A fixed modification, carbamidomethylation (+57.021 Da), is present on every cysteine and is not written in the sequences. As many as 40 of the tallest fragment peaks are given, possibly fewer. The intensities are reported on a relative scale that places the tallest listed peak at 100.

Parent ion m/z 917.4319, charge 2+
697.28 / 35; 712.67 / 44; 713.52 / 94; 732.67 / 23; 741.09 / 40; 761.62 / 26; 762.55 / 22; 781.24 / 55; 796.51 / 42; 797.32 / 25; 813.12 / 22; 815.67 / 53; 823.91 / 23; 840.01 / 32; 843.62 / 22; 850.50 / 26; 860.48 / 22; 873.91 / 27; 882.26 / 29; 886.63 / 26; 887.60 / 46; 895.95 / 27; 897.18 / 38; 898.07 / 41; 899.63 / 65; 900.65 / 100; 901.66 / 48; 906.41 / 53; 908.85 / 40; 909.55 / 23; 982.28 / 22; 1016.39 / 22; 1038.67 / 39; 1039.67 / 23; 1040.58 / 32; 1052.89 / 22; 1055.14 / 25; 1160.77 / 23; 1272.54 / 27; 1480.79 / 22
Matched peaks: 697.28: y6, 796.51: y7, 815.67: y14++, 1038.67: b9, 908.85: parent-H2O++, 797.32: y7 isotope
Candidate sequences: {"GFVFTENGWVQSYGSR": "90%"}
PTMs: none
Formula: C84H116N22O25
Error: +0.6 ppm
Intensity explained: 16%
Bonds covered: 3 of 15
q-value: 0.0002
Precursor neutral mass: 1832.849 Da

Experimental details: The analysed material came from Ceratopteris richardii. Sample details: run type: fraction series; material: frond extract; extract: native extract, size exclusion chromatography. Proteins were proteolysed with trypsin. Spectra from Orbitrap Fusion. Fragment m/z values are accurate only to about 0.5.